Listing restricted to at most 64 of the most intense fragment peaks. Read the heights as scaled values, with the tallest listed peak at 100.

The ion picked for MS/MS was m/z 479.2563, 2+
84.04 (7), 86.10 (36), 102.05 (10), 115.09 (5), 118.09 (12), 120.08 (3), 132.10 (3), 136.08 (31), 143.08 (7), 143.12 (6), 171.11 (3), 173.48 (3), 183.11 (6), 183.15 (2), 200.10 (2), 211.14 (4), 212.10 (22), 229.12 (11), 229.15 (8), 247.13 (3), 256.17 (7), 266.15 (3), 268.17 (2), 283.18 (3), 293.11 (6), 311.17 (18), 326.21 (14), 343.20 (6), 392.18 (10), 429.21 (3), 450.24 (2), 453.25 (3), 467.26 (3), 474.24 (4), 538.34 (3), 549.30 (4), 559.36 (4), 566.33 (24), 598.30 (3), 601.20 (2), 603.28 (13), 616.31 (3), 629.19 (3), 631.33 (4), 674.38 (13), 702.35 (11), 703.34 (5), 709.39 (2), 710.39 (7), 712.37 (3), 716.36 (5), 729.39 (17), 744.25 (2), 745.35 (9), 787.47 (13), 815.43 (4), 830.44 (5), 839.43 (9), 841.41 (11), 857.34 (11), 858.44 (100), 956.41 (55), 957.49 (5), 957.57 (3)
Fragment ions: {"y8+": 858.44, "Imm-L/I": 86.10, "b6+": 566.33, "y5+": 603.28, "y8-NH3+": 841.41, "y3+": 392.18, "Imm-E": 102.05, "int. ALA": 256.17, "Imm-E-H2O": 84.04, "a2+": 143.12, "b6-NH3+": 549.30, "b2+": 171.11, "Imm-F": 120.08, "a6+": 538.34}
Assignment: VALAPNPEF
Chance of being right: 70%
Close rivals: VEYSHLLP 10%
Precursor neutral mass: 956.498 Da

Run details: The analysed material came from Homo sapiens. Proteolytic digestion was not part of the sample preparation. Spectra from Orbitrap Fusion.